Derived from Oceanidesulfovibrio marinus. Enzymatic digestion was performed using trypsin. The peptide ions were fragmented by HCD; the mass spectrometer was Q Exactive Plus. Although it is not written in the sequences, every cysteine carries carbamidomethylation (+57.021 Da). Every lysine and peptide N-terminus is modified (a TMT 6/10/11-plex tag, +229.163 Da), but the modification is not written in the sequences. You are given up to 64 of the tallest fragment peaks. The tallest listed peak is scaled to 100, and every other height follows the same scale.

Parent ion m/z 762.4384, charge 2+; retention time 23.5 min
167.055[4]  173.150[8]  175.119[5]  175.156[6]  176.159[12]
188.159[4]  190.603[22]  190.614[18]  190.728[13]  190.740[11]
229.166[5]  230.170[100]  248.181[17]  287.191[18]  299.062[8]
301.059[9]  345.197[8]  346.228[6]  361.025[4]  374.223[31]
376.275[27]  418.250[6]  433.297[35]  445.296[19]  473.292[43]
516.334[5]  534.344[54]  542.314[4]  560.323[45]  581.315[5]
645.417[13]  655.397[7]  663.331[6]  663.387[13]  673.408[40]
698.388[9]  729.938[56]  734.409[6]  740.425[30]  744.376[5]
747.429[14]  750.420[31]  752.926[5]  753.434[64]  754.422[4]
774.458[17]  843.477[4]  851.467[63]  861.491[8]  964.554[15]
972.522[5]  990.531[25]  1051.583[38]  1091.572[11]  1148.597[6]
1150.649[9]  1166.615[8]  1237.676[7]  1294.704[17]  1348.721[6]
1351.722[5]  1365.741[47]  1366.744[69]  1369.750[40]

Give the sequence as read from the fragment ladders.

The precursor has m/z 762.4384 and charge 2+, which gives a neutral mass of 1522.862 Da.

We read the y series from the C-terminus, starting from water plus a proton (19.018):
y1 376.275: +357.257 = K(+229.16)
y2 433.297: +57.022 = G
y3 534.344: +101.047 = T
y4 663.387: +129.043 = E
y5 750.420: +87.033 = S
y6 851.467: +101.047 = T
y7 964.554: +113.087 = L/I
y8 1051.583: +87.029 = S
y9 1150.649: +99.066 = V
y10 1237.676: +87.027 = S
Beyond the last y ion, up to the whole peptide (MH+): 286.19 = G with the terminal +229.16

b series | from N-terminus | start H+ (1.007):
b1 287.191: +286.184 = G with the terminal +229.16
b2 374.223: +87.032 = S
b3 473.292: +99.069 = V
b4 560.323: +87.031 = S
b5 673.408: +113.085 = L/I
b6 774.458: +101.050 = T
b7 861.491: +87.033 = S
b8 990.531: +129.040 = E
b9 1091.572: +101.041 = T
b10 1148.597: +57.025 = G
The whole peptide (MH+ - H2O) lies 357.26 above the last b ion, matching K(+229.16)

The peptide matched here is GSVSITSETGK; its mass is calculated as 1522.861 Da. Caveat: nothing in these steps tells L from I.

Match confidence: 0.99
Annotated peaks: 230.170 tag ion, 753.434 prec-H2O++, 851.467 y6, 534.344 y3, 560.323 b4, 473.292 b3, 673.408 b5, 1051.583 y8, 433.297 y2, 750.420 y5, 374.223 b2, 376.275 y1, 990.531 b8, 445.296 a3, 287.191 b1, 774.458 b6, 964.554 y7, 645.417 a5, 663.387 y4, 1091.572 b9, 1150.649 y9, 861.491 b7, 655.397 b5-H2O, 1237.676 y10, 1148.597 b10, 346.228 a2, 516.334 y3-H2O, 972.522 b8-H2O, 843.477 b7-H2O, 542.314 b4-H2O